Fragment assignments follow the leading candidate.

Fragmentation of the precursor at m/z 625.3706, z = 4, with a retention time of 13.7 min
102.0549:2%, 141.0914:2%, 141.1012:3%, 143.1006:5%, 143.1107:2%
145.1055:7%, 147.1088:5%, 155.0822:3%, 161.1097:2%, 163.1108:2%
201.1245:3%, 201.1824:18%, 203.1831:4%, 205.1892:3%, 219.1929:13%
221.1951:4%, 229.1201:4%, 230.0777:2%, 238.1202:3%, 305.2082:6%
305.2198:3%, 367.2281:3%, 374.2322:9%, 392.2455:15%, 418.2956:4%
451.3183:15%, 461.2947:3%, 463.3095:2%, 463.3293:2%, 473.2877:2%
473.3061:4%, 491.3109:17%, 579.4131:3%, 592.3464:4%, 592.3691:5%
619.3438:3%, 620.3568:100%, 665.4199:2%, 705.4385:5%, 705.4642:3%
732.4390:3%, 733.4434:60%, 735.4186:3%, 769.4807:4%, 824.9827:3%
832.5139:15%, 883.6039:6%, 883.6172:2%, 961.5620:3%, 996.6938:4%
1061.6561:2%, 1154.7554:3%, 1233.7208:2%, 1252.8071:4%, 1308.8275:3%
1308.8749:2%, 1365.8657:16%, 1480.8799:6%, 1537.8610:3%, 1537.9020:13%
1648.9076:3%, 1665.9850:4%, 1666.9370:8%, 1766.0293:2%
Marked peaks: 102.0549 = imm. E; 155.0822 = GP internal; 201.1245 = VE-CO internal; 229.1201 = VE internal; 230.0777 = GN(+0.98)G internal; 392.2455 = b1+; 451.3183 = y1+; 463.3095 = a2+; 473.3061 = b2-H2O+; 491.3109 = b2+; 592.3691 = a3+; 620.3568 = b3+; 732.4390 = y9-NH3++; 733.4434 = b4+; 824.9827 = y11-H2O++; 832.5139 = b5+; 883.6172 = y2+; 961.5620 = b6+; 996.6938 = y3+; 1154.7554 = y5+; 1308.8275 = y7+; 1365.8657 = y8+; 1480.8799 = y9+; 1537.9020 = y10+; 1666.9370 = y11+; 1766.0293 = y12+
Best candidate: (+304.21)-SVEIVEGN(+0.98)GGPGTIK(+304.21)K(+304.21)
Confidence in the match: very likely, 90%
Modified residues: an iTRAQ 8-plex tag on the N-terminus, deamidation on N8, an iTRAQ 8-plex tag on K15 and an iTRAQ 8-plex tag on K16
Calculated mass: 2497.4520 Da
Precursor mass error: +0.5 ppm
Matched intensity: 66%
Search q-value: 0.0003
Neutral mass: 2497.453 Da

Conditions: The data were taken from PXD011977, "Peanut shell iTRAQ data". The sample comes from Arachis hypogaea. Experimental condition: run type: fraction series; material: shell; extract: high-pH reversed-phase peptide fraction; itraq channels: mixed treatment conditions. Protease for the digest: trypsin. Mass spectrometer used: TripleTOF 5600.